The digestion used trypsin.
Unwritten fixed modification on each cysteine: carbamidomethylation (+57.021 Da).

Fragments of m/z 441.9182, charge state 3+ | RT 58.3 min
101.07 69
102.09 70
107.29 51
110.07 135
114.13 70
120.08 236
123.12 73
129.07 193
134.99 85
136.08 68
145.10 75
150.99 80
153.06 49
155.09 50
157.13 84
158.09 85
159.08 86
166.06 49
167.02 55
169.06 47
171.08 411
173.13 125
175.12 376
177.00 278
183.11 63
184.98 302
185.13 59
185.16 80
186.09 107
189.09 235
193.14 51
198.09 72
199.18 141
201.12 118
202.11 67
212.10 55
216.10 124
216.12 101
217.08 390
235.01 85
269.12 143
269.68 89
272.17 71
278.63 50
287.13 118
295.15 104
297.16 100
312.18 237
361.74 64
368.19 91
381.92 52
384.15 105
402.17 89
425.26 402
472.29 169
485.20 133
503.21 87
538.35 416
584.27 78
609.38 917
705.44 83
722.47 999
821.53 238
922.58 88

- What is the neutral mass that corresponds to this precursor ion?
  M = (m/z − 1.00728) × 3 = 1322.733 Da.

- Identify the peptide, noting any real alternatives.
  TDANTVLALIHR
Estimated probability: 99%

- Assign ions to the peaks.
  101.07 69 ?
102.09 70 ?
107.29 51 ?
110.07 135 immonium H
114.13 70 ?
120.08 236 ?
123.12 73 ?
129.07 193 ?
134.99 85 ?
136.08 68 ?
145.10 75 ?
150.99 80 ?
153.06 49 ?
155.09 50 ?
157.13 84 internal-LA-CO
158.09 85 y1-NH3
159.08 86 ?
166.06 49 ?
167.02 55 ?
169.06 47 ?
171.08 411 ?
173.13 125 internal-TV-CO
175.12 376 y1
177.00 278 ?
183.11 63 internal-TV-H2O
184.98 302 ?
185.13 59 internal-LA
185.16 80 ?
186.09 107 internal-AN
189.09 235 a2
193.14 51 ?
198.09 72 internal-NT-H2O
199.18 141 ?
201.12 118 internal-TV
202.11 67 ?
212.10 55 ?
216.10 124 internal-NT
216.12 101 ?
217.08 390 b2
235.01 85 ?
269.12 143 internal-ANT-H2O
269.68 89 y4²⁺
272.17 71 ?
278.63 50 ?
287.13 118 internal-ANT
295.15 104 y2-NH3
297.16 100 ?
312.18 237 y2
361.74 64 y6²⁺
368.19 91 ?
381.92 52 ?
384.15 105 b4-H2O
402.17 89 ?
425.26 402 y3
472.29 169 ?
485.20 133 b5-H2O
503.21 87 b5
538.35 416 y4
584.27 78 b6-H2O
609.38 917 y5
705.44 83 y6-NH3
722.47 999 y6
821.53 238 y7
922.58 88 y8

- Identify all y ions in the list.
  y1, y2, y3, y4, y5, y6, y7 and y8.

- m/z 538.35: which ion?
  m/z 538.35 corresponds to y4, i.e. the last 4 residues (LIHR), charge 1+.

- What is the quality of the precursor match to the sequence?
  A theoretical m/z of 441.9175 puts the error at +1.6 ppm.

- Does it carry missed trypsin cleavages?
  No missed cleavages.